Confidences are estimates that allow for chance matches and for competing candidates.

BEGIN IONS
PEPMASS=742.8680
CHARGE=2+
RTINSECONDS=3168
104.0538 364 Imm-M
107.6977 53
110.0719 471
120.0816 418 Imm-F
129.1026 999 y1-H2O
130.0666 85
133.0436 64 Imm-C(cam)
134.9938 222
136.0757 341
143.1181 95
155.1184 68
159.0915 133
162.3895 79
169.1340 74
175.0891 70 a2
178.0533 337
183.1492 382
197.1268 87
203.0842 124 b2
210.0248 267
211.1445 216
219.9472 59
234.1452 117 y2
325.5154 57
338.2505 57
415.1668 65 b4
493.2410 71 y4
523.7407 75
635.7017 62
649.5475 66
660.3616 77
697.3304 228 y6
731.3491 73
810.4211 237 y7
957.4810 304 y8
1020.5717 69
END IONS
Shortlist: {"MADPIFIGFC(cam)VSK": "high"}
Explained intensity: 47%; Order not fixed by the main ion series: M1-A2, D3-P4, G8-F9, C10-V11, S12-K13

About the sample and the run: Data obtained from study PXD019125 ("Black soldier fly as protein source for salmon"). Sample source (organism): Salmo salar. Sample conditions: material: skin mucus; time: 7 weeks of feeding. Protein cleavage by trypsin. Fragmentation by HCD; spectra measured on Q Exactive.